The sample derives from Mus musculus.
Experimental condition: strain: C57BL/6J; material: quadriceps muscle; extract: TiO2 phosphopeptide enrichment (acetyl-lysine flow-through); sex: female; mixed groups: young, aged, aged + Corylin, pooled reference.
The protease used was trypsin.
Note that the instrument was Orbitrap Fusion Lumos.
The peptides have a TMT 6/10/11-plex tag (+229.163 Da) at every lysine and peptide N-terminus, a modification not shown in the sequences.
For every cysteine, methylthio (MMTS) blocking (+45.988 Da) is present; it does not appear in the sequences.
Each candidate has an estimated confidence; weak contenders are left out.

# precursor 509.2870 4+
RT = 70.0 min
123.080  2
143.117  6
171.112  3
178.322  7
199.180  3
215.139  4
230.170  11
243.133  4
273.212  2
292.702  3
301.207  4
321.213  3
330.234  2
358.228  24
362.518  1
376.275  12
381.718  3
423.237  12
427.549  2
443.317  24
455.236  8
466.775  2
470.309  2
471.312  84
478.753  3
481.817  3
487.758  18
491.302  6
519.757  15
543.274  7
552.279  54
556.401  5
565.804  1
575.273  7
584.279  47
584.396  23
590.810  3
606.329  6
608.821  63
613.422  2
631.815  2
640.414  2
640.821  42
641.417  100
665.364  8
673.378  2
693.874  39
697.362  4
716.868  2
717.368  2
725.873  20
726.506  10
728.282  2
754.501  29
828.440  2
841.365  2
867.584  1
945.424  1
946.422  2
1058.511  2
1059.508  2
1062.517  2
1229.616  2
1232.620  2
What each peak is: 376.275 y1; 491.302 y2; 606.329 y3; 381.718 y4²⁺; 455.236 y5²⁺; 519.757 y6²⁺; 584.279 y7²⁺; 640.821 y8²⁺; 427.549 y8³⁺; 697.362 y9²⁺; 725.873 y10²⁺; 301.207 b1; 358.228 b2; 471.312 b3; 584.396 b4; 641.417 b5; 754.501 b6; 867.584 b7; 423.237 y5-CH4SO²⁺; 487.758 y6-CH4SO²⁺; 552.279 y7-CH4SO²⁺; 575.273 y7-H2O²⁺; 608.821 y8-CH4SO²⁺; 631.815 y8-H2O²⁺; 665.364 y9-CH4SO²⁺; 693.874 y10-CH4SO²⁺; 716.868 y10-H2O²⁺; 273.212 a1; 330.234 a2; 443.317 a3; 556.401 a4; 613.422 a5; 726.506 a6; 143.117 internal GL-CO; 171.112 internal GL; 215.139 internal LE-CO; 243.133 internal LE; 230.170 tag ion; 717.368 y10-H2O²⁺+i
Putative IDs:
#1 AGLLGLLEEM(+15.99)RDDK [0.99]
Modifications: oxidation on M10
Chemical formula: C82[13C]8H154N20[15N]2O28S
Mass error: -2.1 ppm
Share of listed intensity explained: 92%
Neutral mass: 2033.119 Da